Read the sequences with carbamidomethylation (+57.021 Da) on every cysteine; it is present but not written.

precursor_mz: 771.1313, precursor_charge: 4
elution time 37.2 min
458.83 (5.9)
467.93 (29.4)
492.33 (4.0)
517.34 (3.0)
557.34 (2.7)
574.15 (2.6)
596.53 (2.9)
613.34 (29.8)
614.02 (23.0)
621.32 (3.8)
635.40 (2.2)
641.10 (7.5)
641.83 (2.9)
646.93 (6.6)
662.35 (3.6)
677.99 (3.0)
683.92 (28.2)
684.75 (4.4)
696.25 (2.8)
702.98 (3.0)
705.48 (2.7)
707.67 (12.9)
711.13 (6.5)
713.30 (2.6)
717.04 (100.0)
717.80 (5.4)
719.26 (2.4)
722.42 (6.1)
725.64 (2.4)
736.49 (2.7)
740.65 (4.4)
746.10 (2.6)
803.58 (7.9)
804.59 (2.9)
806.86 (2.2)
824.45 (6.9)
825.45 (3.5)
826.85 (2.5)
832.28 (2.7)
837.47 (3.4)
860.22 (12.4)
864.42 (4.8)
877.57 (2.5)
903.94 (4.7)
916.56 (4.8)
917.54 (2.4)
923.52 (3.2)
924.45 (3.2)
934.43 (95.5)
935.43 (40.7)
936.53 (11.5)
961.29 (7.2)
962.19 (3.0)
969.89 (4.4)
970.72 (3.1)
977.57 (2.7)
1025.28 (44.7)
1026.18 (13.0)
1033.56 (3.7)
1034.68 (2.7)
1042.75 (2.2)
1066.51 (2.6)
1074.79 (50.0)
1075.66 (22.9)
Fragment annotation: y4 (492.33), y5 +E (621.32), y7 +DT (837.47), y8 +P (934.43), y8 2+ (467.93), y9 +V (1033.56), b11 2+ (613.34), b16 2+ (860.22), b19 2+ +SDQ (1025.28), b19 3+ (683.92), b20 2+ +V (1074.79), b20 3+ (717.04), y8 M+1 (935.43), y9 M+1 (1034.68)
Suggested sequence: LGREGVQKEDIPPADLSDQVPDTESETR (prob. 99%)
Modified residues: none
Formula: C128H209N37O51
Theoretical neutral mass: 3080.4898 Da
Precursor error: +2.0 ppm
Matched intensity: 64%
From protein: Complement C3 (C3, P01024)
Location: 952-979
Taxon: Homo sapiens

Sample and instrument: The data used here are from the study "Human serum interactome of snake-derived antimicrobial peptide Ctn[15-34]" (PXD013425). Species: Homo sapiens. enzyme=trypsin. Note that the data were acquired on LTQ Orbitrap Velos with CID fragmentation. MS2 resolution: low (0.5 m/z tolerance).